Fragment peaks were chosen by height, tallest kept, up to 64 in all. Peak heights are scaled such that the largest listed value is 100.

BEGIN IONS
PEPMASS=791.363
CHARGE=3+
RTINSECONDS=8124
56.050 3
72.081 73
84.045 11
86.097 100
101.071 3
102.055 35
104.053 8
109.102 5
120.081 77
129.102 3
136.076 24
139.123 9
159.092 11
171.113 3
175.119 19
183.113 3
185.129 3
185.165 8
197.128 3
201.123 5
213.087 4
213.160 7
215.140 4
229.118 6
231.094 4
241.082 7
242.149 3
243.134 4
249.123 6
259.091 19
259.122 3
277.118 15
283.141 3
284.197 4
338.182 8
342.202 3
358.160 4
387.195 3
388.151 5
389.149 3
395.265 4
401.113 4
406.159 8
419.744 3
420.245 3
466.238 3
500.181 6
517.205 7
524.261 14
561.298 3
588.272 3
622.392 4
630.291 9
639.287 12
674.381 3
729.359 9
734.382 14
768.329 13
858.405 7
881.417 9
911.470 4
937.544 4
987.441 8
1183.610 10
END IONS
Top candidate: QC[+71.0371]DVLVEEFEEVIEDWYR 0.99
PTMs: propionamide on C2 | Elemental formula: C106H154N24O36S | Calculated monoisotopic mass: 2371.0678 Da | Intensity explained: 82% | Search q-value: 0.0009 | Organism: Homo sapiens
Fragment assignments: 72.081: V immonium | 84.045: E-H2O immonium | 86.097: L/I immonium | 101.071: a1 | 102.055: E immonium | 120.081: F immonium | 136.076: Y immonium | 159.092: W immonium | 175.119: y1 | 185.165: internal-VL-CO | 201.123: internal-VE-CO | 213.160: internal-VL | 215.140: internal-IE-CO | 229.118: internal-VE | 241.082: internal-EE-H2O | 243.134: internal-IE | 249.123: internal-EF-CO | 259.091: internal-EE | 277.118: internal-EF | 338.182: y2 | 342.202: internal-LVE | 358.160: internal-VEE | 388.151: internal-EEF-H2O | 389.149: internal-C[+71.0371]DV | 401.113: b3-NH3 | 406.159: internal-EEF | 500.181: b4-NH3 | 517.205: b4 | 524.261: y3 | 630.291: b5 | 639.287: y4 | 729.359: b6 | 768.329: y5 | 858.405: b7 | 881.417: y6 | 987.441: b8

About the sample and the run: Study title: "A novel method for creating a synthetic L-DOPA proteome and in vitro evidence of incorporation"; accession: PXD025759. This one is from Homo sapiens. The sample: strain: SH-SY5Y; material: cell lysate tryptic digest (pooled, untreated cells); treatment: tyrosinase conversion; dose: tyrosinase:peptide 1:1. Protease for the digest: trypsin. These spectra were measured on Q Exactive.